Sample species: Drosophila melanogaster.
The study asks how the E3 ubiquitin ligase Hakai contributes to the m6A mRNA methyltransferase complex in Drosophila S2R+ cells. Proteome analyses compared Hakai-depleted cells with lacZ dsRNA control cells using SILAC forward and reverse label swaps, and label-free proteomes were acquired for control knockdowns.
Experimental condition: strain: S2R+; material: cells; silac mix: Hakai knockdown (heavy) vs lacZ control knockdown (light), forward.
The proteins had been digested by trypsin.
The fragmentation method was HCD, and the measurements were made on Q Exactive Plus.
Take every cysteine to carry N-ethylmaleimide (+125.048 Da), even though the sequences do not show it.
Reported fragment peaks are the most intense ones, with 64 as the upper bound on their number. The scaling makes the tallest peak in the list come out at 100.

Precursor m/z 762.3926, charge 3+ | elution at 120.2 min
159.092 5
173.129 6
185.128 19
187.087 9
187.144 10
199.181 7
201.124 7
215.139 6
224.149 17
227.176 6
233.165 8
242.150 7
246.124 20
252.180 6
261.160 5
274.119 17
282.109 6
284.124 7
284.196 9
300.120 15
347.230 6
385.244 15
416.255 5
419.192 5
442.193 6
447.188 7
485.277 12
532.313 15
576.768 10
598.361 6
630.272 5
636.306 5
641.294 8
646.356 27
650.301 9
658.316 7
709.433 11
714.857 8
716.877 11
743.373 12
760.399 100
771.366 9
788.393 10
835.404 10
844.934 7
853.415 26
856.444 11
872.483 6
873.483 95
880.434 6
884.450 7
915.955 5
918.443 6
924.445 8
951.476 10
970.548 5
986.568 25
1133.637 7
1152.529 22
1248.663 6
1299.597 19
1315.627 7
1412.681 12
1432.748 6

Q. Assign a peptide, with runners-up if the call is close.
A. SK[+8.0142]PADSASTPSDFLLNNFTVR[+10.0083]
Reliability: 99%

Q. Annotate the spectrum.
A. internal-TV-CO 173.129; y(1) 185.128; internal-LL-CO 199.181; internal-TV 201.124; b(2) 224.149; internal-LL 227.176; internal-FL-CO 233.165; internal-FL 261.160; internal-PSD-H2O 282.109; internal-PAD 284.124; y(2) 284.196; internal-PSD 300.120; y(3) 385.244; internal-PADSA 442.193; internal-PSDF 447.188; y(8)-NH3^2 485.277; y(4) 532.313; b(12)^2 576.768; b(13)-H2O^2 641.294; y(5) 646.356; b(13)^2 650.301; y(12)^2 716.877; y(6)-NH3 743.373; y(6) 760.399; b(9)-H2O 835.404; b(9) 853.415; y(7) 873.483; y(8) 986.568; y(9) 1133.637; b(12) 1152.529; y(10) 1248.663; b(13) 1299.597; b(14) 1412.681; y(12) 1432.748